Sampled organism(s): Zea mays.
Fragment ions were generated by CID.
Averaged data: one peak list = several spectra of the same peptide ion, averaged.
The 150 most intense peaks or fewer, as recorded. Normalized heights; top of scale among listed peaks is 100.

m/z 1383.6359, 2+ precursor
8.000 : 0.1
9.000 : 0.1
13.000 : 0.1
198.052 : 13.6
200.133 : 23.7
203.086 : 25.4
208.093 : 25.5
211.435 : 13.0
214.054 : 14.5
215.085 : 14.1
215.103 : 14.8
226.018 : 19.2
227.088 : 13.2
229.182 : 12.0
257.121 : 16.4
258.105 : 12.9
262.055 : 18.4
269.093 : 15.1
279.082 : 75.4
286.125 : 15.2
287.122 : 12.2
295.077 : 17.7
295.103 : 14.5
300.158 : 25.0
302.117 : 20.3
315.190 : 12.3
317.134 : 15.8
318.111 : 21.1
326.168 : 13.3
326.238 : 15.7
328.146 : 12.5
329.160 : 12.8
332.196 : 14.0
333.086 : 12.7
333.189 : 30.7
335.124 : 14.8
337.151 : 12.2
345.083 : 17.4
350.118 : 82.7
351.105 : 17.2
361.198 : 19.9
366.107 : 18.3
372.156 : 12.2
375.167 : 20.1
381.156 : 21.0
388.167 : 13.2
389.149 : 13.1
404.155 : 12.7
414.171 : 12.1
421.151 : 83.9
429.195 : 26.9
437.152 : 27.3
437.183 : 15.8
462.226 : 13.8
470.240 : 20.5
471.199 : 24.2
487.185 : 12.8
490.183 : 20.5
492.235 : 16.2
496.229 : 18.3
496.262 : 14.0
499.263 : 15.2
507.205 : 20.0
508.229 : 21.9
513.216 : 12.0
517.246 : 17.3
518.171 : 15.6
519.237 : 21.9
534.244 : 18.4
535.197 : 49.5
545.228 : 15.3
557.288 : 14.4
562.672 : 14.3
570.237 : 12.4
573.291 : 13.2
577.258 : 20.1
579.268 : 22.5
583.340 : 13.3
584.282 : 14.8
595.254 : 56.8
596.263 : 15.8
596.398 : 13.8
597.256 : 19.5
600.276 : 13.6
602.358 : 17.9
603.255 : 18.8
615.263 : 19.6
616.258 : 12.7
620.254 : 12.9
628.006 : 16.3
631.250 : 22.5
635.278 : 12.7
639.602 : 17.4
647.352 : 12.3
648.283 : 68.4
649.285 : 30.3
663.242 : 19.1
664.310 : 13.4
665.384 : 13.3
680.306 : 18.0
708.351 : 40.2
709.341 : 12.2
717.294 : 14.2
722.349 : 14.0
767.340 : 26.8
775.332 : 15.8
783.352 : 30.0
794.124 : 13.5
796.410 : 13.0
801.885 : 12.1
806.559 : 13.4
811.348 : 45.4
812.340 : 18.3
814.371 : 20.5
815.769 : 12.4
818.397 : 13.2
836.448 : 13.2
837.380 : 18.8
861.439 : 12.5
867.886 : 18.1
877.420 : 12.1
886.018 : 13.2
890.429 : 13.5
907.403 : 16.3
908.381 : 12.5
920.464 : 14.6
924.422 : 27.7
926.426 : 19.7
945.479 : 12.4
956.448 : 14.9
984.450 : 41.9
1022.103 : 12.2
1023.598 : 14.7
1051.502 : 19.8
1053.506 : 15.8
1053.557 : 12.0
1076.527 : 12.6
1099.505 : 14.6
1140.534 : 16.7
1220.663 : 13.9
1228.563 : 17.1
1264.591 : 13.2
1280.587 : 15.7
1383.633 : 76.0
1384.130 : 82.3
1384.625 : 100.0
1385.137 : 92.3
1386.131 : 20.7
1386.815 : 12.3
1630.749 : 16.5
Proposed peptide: MM(+15.99)AANLYIDQIEELMFELSM(+15.99)WR [0.50] / M(+15.99)MAANLYIDQIEELMFELSM(+15.99)WR [0.45]
Source protein: Phosphoenolpyruvate carboxylase 1 (PEP1, P04711)
Location: 313-334
Species: Zea mays
Peak labels (best match):
215.085,b2-CH4SO
257.121,internal-AAN
279.082,b2
350.118,b3
361.198,y2
404.155,internal-M(+15.99)AAN
421.151,b4
462.226,internal-ANLY
471.199,b5-CH4SO
507.205,a5
508.229,y3
518.171,b5-NH3
535.197,b5
577.258,y4-H2O
584.282,b6-CH4SO
595.254,y4
596.263,y4 iso1
631.250,b6-NH3
648.283,b6
649.285,b6 iso1
708.351,y5
783.352,a7
811.348,b7
812.340,b7 iso1
837.380,y6
907.403,b8-NH3
920.464,y7-CH4SO
924.422,b8
984.450,y7
1051.502,y16-NH3++
1228.563,y9
1280.587,b11
1383.633,p++
1384.130,p++ iso1
1384.625,p++ iso2
1385.137,p++ iso3